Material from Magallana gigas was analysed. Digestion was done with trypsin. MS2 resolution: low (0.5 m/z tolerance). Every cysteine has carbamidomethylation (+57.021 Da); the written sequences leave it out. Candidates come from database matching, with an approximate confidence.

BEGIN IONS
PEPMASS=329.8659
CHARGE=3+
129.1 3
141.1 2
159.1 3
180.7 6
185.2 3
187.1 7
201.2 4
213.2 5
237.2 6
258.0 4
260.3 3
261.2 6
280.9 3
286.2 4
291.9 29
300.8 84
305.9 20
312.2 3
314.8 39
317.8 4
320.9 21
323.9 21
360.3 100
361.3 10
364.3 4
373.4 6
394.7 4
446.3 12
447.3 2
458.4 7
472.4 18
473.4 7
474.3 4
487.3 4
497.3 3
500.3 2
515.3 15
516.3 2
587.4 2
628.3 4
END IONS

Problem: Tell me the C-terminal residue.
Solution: It is lysine (K).

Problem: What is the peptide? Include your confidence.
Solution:
1. AKLDSIVNK [highly likely]

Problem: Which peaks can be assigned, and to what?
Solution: y2 +NK (261.2), y3 +V (360.3), y4++ +I (237.2), y5++ +S (280.9), y7++ +LD (394.7), b5 (515.3), b6 +I (628.3), b6++ (314.8), b7++ +V (364.3), y1-H2O (129.1), b5-H2O (497.3), b6-H2O++ (305.9), parent-H2O+++ (323.9), y3 iso1 (361.3), b5 iso1 (516.3)

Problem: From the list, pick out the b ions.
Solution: b5, b6 and b7.

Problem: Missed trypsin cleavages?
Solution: The peptide has 1, after K2.

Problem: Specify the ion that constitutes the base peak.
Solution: The annotation at m/z 360.3 is y3, which stands for the last 3 residues (VNK), charge 1+.

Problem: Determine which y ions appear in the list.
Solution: y2, y3, y4, y5 and y7.